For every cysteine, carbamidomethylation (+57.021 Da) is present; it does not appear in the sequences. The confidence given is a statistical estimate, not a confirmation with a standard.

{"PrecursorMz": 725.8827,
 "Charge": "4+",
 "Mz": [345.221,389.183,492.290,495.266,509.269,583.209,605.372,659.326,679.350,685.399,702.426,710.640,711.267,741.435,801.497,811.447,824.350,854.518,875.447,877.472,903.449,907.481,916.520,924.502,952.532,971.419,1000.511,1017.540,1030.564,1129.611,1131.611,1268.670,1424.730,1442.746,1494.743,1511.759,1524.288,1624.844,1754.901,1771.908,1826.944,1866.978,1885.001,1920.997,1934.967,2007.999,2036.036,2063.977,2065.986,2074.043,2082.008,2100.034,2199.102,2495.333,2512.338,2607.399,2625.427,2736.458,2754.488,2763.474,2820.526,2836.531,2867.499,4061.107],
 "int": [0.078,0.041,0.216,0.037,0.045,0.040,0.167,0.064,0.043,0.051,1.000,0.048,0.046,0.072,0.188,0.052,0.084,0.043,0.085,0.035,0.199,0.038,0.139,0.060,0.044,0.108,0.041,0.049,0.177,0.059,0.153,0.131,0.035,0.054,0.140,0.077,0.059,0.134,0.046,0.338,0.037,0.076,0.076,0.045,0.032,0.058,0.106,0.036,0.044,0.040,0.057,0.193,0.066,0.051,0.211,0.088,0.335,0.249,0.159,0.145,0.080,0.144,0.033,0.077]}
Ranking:
  M[+15.9949]QLNRPFLIFIQDHTNDVPLFLGR: firm
PTMs: oxidation on M1
Chemical formula: C133H206N36O35S
Theoretical neutral mass: 2899.5167 Da
Cleavages seen: 17 of 23
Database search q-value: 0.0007
Protein: Alpha-1-antitrypsin 1-6 (Serpina1f, Q9DCQ7)
Protein positions: 382-405
Protein's organism: Mus musculus
Precursor neutral mass: 2899.502 Da
Order not shown by the fragments: M1-Q2, N4-R5, P6-F7, Q12-D13, L22-R24
What each peak is: 702.426 (y6), 1771.908 (y15), 2625.427 (y22), 2736.458 (y23-17), 492.290 (y4), 2512.338 (y21), 903.449 (b7), 2100.034 (b17), 801.497 (y7), 1030.564 (y9), 605.372 (y5), 1131.611 (y10), 1494.743 (y13-17), 916.520 (y8), 1624.844 (y14), 1268.670 (y11), 2036.036 (b17-64), 2607.399 (y22-18), 875.447 (a7), 345.221 (y3), 1511.759 (y13), 1885.001 (y16), 1866.978 (y16-18), 2199.102 (b18), 659.326 (b5), 1129.611 (b9), 2082.008 (b17-18), 685.399 (y6-17), 2495.333 (y21-17), 1754.901 (y15-17), 1920.997 (b16-64), 952.532 (b8-64), 389.183 (b3)

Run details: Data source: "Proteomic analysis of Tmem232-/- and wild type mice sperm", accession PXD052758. The sample under study is from Mus musculus. Conditions of this sample: material: sperm from caudal epididymis; time: 8 weeks old; multiplexed genotypes: Tmem232 knockout and wild type. Proteolytic enzyme: trypsin. Instrument for these spectra: timsTOF Pro. Charge deconvolution was applied to those fragments whose charge was readable.